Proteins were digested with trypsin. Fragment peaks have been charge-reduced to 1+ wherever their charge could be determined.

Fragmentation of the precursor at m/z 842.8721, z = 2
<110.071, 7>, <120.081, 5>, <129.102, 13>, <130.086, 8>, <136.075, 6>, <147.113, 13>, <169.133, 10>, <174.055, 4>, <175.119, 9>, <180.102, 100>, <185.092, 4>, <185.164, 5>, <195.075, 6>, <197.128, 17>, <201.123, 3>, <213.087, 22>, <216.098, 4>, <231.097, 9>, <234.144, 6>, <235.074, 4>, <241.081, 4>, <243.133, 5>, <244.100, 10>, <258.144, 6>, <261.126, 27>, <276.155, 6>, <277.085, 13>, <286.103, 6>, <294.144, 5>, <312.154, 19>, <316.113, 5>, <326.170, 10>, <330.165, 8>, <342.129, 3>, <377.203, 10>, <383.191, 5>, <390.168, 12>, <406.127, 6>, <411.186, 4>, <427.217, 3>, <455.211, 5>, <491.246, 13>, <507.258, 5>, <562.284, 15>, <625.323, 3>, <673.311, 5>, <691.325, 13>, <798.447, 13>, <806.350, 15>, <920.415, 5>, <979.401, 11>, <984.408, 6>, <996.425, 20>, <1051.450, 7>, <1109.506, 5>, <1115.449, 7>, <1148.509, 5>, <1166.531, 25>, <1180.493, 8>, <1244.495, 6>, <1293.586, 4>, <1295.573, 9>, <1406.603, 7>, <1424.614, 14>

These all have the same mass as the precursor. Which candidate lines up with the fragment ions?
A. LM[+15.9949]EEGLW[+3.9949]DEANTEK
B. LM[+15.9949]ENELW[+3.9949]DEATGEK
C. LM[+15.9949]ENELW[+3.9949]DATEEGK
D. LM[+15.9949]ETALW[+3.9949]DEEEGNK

LM[+15.9949]EEGLW[+3.9949]DEANTEK, candidate A.

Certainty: 0.90
Ion assignments: 147.11 = y1 | 276.16 = y2 | 377.20 = y3 | 491.25 = y4 | 562.28 = y5 | 691.33 = y6 | 806.35 = y7 | 996.43 = y8 | 1109.51 = y9 | 1166.53 = y10 | 1295.57 = y11 | 1424.61 = y12 | 261.13 = b2 | 390.17 = b3 | 129.10 = y1-H2O | 130.09 = y1-NH3 | 258.14 = y2-H2O | 673.31 = y6-H2O | 979.40 = y8-NH3 | 1406.60 = y12-H2O | 197.13 = b2-CH4SO | 326.17 = b3-CH4SO | 455.21 = b4-CH4SO | 625.32 = b6-CH4SO | 316.11 = internal EEG | 406.13 = internal M[+15.9949]EE